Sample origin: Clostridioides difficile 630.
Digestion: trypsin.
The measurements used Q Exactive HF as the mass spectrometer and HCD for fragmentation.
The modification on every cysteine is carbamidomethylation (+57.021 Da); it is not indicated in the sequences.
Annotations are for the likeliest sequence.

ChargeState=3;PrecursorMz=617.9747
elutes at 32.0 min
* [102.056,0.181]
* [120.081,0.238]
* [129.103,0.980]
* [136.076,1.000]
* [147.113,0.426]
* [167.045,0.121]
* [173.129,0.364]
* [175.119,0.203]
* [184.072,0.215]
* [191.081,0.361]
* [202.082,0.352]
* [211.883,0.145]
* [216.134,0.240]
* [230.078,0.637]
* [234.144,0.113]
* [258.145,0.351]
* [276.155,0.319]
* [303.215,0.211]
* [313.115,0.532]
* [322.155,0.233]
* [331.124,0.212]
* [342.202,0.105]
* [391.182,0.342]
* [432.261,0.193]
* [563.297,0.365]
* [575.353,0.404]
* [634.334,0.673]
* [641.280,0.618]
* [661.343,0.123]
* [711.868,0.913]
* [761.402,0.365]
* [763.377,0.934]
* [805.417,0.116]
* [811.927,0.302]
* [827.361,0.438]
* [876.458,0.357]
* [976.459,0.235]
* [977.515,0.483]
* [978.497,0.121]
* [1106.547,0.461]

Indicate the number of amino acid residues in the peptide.
16 residues in total.

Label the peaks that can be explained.
147.113 y1 +K, 303.215 y2 +R, 432.261 y3 +E, 563.297 y4 +M, 634.334 y5 +A, 763.377 y6 +E, 876.458 y7 +I, 977.515 y8 +T, 1106.547 y9 +E, 661.343 y11²⁺ +SK, 711.868 y12²⁺ +T, 761.402 y13²⁺ +V, 811.927 y14²⁺ +T, 230.078 b2 +ND, 331.124 b3 +T, 976.459 b9, 129.103 y1-H2O, 313.115 b3-H2O, 202.082 a2, 216.134 internal SK, 258.145 internal KE, 102.056 immonium E

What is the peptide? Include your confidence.
1. NDTVTSKETIEAMERK (secure)

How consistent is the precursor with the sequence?
From the calculated m/z, 617.9754, an error of -1.1 ppm follows.

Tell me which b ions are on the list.
b2, b3 and b9.

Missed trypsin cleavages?
The sequence shows 2: after K7 and R15.

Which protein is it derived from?
Transcriptional regulator, beta-lactams repressor (CD630_18100, Q187C2), residues 21 to 36.